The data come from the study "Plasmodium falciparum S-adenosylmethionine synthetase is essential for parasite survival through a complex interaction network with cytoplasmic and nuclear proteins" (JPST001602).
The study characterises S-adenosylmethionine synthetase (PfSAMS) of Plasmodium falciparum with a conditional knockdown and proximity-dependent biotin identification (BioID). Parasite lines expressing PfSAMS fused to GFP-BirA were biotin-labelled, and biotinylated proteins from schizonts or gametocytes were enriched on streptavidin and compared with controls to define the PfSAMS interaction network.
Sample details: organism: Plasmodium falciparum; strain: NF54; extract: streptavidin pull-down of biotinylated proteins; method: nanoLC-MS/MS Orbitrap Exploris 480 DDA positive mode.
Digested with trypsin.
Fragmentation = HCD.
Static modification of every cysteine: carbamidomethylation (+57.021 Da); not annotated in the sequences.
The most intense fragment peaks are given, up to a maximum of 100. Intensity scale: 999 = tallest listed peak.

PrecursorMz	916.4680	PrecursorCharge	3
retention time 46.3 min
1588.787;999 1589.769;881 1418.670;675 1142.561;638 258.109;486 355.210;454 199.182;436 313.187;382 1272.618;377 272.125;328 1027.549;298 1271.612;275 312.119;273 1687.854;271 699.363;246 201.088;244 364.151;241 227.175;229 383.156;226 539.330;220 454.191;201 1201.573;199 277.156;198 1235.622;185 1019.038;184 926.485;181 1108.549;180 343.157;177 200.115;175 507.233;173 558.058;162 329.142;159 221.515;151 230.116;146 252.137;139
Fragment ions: 355.210 [y3 +HAK], 539.330 [y5 +AI], 699.363 [y6 +C], 926.485 [y8 +NL], 1027.549 [y9 +T], 1142.561 [y10 +D], 1271.612 [y11 +E], 1418.670 [y12 +F], 1588.787 [y14 +GL], 1687.854 [y15 +V], 313.187 [b3 +ALQ], 201.088 [EA internal], 230.116 [QE-CO internal], 258.109 [QE internal], 272.125 [EAA internal], 277.156 [YL internal], 364.151 [EAY internal], 1272.618 [y11 M+1]
Call: ALQEAAEAYLVGLFEDTNLCAIHAK
Estimated probability: 90%
Elemental formula: C122H191N31O39S; Theoretical neutral mass: 2746.3636 Da; Error: +6.7 ppm; Peptide ends: one end was not made by the enzyme